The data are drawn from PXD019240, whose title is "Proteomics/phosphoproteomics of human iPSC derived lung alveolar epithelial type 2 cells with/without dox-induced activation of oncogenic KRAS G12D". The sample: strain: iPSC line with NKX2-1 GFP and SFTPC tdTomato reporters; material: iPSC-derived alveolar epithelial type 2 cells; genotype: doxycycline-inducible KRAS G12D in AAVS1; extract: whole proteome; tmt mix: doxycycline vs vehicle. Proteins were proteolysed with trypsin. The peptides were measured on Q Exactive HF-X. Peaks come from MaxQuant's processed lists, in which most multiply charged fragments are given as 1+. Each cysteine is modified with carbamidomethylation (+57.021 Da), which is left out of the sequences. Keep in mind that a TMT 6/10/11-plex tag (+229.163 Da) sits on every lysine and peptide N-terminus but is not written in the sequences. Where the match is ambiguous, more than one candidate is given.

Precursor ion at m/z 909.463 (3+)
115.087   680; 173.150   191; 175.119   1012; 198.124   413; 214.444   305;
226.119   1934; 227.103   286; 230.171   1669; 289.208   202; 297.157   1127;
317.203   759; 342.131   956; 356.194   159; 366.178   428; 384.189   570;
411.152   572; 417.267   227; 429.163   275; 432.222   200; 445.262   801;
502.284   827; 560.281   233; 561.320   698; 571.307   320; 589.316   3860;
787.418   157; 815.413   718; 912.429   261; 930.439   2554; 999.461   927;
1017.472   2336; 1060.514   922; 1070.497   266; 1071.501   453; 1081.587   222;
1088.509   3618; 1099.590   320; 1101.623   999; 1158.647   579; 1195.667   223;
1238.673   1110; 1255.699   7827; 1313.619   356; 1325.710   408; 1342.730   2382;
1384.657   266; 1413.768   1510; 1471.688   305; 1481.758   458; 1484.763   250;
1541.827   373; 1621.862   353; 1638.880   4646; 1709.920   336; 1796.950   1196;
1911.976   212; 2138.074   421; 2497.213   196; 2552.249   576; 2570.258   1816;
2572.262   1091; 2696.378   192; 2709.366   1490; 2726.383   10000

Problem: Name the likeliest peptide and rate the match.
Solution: SQGSPEDSAPQASPGPSKQQER
Certainty: confident, 99%
Other possibilities: nothing close

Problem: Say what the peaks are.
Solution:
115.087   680 ?; 173.150   191 ?; 175.119   1012 y1+; 198.124   413 int. PQ-CO; 214.444   305 ?;
226.119   1934 int. PQ; 227.103   286 int. PE; 230.171   1669 cleaved tag; 289.208   202 a1+; 297.157   1127 int. APQ;
317.203   759 b1+; 342.131   956 int. PED; 356.194   159 ?; 366.178   428 ?; 384.189   570 int. SAPQ;
411.152   572 ?; 417.267   227 a2+; 429.163   275 int. SPED; 432.222   200 y3+; 445.262   801 b2+;
502.284   827 b3+; 560.281   233 y4+; 561.320   698 a4+; 571.307   320 b4-H2O+; 589.316   3860 b4+;
787.418   157 a6+; 815.413   718 b6+; 912.429   261 b7-H2O+; 930.439   2554 b7+; 999.461   927 b8-H2O+;
1017.472   2336 b8+; 1060.514   922 a9+; 1070.497   266 b9-H2O+; 1071.501   453 ?; 1081.587   222 ?;
1088.509   3618 b9+; 1099.590   320 ?; 1101.623   999 y7+; 1158.647   579 y8+; 1195.667   223 ?;
1238.673   1110 y9-NH3+; 1255.699   7827 y9+; 1313.619   356 b11+; 1325.710   408 y10-NH3+; 1342.730   2382 y10+;
1384.657   266 b12+; 1413.768   1510 y11+; 1471.688   305 b13+; 1481.758   458 ?; 1484.763   250 ?;
1541.827   373 y12+; 1621.862   353 y13-NH3+; 1638.880   4646 y13+; 1709.920   336 y14+; 1796.950   1196 y15+;
1911.976   212 y16+; 2138.074   421 y18+; 2497.213   196 ?; 2552.249   576 b21+; 2570.258   1816 ?;
2572.262   1091 ?; 2696.378   192 ?; 2709.366   1490 ?; 2726.383   10000 p+

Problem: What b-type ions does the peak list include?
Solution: b1, b2, b3, b4, b6, b7, b8, b9, b11, b12, b13 and b21.

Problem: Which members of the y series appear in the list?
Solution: y1, y3, y4, y7, y8, y9, y10, y11, y12, y13, y14, y15, y16 and y18.

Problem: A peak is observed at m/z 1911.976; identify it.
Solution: m/z 1911.976, ion y16+, the last 16 residues (DSAPQASPGPSKQQER), charge 1+.